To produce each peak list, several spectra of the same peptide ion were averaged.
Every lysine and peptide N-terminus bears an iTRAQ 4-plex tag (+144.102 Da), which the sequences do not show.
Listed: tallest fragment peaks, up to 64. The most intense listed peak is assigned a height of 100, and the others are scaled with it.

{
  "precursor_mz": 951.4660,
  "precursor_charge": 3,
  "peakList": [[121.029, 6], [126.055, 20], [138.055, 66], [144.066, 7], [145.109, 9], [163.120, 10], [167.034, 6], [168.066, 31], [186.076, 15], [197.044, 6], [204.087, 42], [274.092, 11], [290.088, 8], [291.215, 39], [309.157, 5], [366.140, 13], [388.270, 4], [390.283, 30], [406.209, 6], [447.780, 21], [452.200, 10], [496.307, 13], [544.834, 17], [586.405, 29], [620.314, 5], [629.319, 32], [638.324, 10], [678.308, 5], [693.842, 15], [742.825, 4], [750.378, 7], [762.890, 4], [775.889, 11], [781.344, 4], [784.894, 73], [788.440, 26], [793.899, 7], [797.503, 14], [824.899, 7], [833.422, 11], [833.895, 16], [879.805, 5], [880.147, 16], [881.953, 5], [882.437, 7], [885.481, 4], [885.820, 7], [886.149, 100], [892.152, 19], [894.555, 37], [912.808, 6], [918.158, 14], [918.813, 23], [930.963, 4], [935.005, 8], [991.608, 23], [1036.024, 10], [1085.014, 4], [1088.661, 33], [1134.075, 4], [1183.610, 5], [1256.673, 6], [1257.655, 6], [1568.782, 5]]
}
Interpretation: TGIRTDS[+79.9663]REDEIS[+79.9663]PPPPNPVVK (strong)
Chemical formula: C111[13C]6H196N32[15N]2O44P2 | Monoisotopic mass: 2851.3762 Da | From protein: cAMP-dependent protein kinase type I-alpha regulatory subunit (Prkar1a, Q9DBC7) | Position in protein: 71-92 | Residues the ladder does not order: T1-D6, S7-D10, I12-S13, P17-N18, P19-V20
Peak identities:
291.215 → y1
894.555 → y7
1088.661 → y9
629.319 → b10-H3PO4(2+)
390.283 → y2
586.405 → y4
788.440 → b6
918.813 → prec-H3PO4(3+)
991.608 → y8
447.780 → y7(2+)
544.834 → y9(2+)
693.842 → b11-H3PO4(2+)
797.503 → y6
496.307 → y8(2+)
145.109 → intact tag
750.378 → b12-H3PO4(2+)
406.209 → internal PPPN
309.157 → internal PPN
678.308 → b10(2+)
1085.014 → b18-H3PO4(2+)
742.825 → b11(2+)
388.270 → a3

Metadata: Species of origin: Mus musculus. Precursor fragmentation: HCD.